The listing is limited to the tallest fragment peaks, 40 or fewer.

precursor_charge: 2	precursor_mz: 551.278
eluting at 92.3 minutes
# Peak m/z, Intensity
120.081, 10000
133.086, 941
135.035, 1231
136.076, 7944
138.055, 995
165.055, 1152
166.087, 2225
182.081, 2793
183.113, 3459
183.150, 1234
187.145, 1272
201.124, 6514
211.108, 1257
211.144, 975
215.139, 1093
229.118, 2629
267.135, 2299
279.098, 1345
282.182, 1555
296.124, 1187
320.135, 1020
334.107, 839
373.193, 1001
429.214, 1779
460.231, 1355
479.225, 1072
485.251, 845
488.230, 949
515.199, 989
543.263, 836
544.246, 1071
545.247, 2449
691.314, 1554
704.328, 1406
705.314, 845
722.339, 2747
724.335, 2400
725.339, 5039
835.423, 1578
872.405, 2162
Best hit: QHAWAQLTF
Estimated probability: 0.90
Other possibilities: none
Monoisotopic mass: 1100.5403 Da
Share of listed intensity explained: 28%
Backbone bonds with an ion: 3 of 8
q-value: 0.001
Protein's organism: Homo sapiens
Precursor neutral mass: 1100.541 Da
Stretches of unproven order: Q1-Q6
Fragment ions: 120.081 (immonium F); 722.339 (b6); 267.135 (y2); 166.087 (y1); 835.423 (b7); 704.328 (b6-H2O); 460.231 (b8-NH3^2+); 320.135 (b3-NH3); 705.314 (b6-NH3)

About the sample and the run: Source organism: Homo sapiens. Sample details: material: primary tumor tissue (colon); clinical group: colorectal adenocarcinoma; extract: HLA class I peptides (W6/32 immunoprecipitation). No protease was added before measurement. These spectra were measured on Orbitrap Ascend.